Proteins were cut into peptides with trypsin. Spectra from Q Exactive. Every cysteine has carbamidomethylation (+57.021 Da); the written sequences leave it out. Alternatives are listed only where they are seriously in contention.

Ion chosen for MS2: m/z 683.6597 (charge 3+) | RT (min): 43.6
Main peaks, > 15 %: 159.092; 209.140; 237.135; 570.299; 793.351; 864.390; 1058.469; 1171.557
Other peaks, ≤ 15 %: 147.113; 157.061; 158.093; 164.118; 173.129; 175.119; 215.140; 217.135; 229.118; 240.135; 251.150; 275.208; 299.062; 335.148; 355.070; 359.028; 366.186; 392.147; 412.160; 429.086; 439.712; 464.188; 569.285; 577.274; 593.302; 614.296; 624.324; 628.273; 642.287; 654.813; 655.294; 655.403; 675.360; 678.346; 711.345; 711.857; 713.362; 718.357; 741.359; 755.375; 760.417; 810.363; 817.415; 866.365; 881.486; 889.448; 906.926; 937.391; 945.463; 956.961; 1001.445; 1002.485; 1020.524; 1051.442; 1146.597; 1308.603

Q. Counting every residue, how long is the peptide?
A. Number of residues: 17.

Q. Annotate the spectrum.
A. a2 209.140, y9 1058.469, b2 237.135, y7 864.390, y6 793.351, y10 1171.557, y1 175.119, y2 335.148, y15++ 906.926, b6 741.359, y8 1001.445, y11++ 654.813, internal LH 251.150, a6 713.362, b5 628.273, internal FED 392.147, y12++ 711.345, b3-H2O 366.186, b7++ 439.712, y11 1308.603, y4 577.274, y1-NH3 158.093, internal DL 229.118, y3 464.188, b10++ 593.302

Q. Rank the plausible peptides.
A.
#1 HVFEDLHLGHASEIECR: secure, 99%

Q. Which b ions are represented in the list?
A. b2, b5, b6, b7 and b10.

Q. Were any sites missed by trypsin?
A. No missed cleavages.